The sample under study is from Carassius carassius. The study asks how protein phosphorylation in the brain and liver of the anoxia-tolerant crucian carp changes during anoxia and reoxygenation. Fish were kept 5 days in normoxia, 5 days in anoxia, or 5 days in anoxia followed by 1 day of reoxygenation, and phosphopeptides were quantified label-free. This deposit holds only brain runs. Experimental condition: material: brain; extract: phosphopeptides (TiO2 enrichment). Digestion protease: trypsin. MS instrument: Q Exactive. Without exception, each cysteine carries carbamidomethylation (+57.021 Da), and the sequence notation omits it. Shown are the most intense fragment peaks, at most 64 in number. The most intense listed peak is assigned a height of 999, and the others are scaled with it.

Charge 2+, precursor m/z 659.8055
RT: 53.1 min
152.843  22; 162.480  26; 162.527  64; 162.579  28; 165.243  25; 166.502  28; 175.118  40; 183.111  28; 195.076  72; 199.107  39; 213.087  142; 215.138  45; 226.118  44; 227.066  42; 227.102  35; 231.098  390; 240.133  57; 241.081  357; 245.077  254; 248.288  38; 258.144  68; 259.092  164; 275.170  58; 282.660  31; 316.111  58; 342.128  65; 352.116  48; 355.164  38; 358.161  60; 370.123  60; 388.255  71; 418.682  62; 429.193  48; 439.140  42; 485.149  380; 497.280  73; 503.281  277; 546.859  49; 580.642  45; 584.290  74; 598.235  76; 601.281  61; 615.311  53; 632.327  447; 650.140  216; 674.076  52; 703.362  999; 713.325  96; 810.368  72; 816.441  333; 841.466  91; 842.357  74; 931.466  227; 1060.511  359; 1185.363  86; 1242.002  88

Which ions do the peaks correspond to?
275.170 [y2], 388.255 [y3], 503.281 [y4], 632.327 [y5], 703.362 [y6], 816.441 [y7], 931.466 [y8], 1060.511 [y9], 259.092 [b2], 258.144 [y2-NH3], 241.081 [b2-H2O], 370.123 [b3-H2O], 485.149 [b4-H2O], 598.235 [b5-H2O], 231.098 [a2], 227.066 [int(ED-H2O)], 245.077 [int(ED)], 316.111 [int(AED)], 358.161 [int(EDL)]

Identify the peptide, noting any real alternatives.
EEEDLAEDLQK
Certainty: 99%
Also possible: none in contention

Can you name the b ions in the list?
b2.

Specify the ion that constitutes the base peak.
The identity of the m/z 703.362 peak is y6: the last 6 residues (AEDLQK), charge 1+.

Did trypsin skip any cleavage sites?
Count: 0.